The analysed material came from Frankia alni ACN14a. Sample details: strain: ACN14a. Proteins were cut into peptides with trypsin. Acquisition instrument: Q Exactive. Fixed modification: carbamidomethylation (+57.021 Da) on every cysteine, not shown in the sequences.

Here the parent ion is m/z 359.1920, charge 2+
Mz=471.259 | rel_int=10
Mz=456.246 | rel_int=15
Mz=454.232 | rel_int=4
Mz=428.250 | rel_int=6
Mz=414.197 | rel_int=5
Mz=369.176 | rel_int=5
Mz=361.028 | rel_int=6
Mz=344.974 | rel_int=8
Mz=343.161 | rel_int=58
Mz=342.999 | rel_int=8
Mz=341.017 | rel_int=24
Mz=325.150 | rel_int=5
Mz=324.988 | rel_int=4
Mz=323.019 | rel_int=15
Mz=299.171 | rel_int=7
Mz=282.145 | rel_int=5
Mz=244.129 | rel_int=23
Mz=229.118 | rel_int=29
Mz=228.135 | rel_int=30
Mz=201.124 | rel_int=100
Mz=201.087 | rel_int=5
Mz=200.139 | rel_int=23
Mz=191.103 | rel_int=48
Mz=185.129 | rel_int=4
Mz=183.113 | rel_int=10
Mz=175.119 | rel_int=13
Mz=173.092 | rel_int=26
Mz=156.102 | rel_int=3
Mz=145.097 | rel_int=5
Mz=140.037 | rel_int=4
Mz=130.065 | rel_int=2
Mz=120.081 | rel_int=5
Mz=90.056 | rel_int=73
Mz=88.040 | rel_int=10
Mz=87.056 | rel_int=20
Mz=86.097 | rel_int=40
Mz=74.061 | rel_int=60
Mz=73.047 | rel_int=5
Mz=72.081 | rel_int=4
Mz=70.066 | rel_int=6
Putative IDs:
1. DLNLATA (confidence 0.99)
Molecular formula: C30H52N8O12
Intensity explained: 80%
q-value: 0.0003
Protein: thioredoxin-dependent peroxiredoxin (FRAAL1523, Q0RQJ5)
Taxon: Frankia alni
Observed mass: 716.369 Da
Assigned peaks:
90.056 y(1)
191.103 y(2)
229.118 b(2)
343.161 b(3)
456.246 b(4)
173.092 y(2)-H2O
244.129 y(3)-H2O
471.259 y(5)-H2O
325.150 b(3)-H2O
88.040 a(1)
201.124 a(2)
428.250 a(4)
185.129 int. LA
200.139 int. LN-CO
228.135 int. LN
299.171 int. NLA
74.061 Imm-T
86.097 Imm-L/I
87.056 Imm-N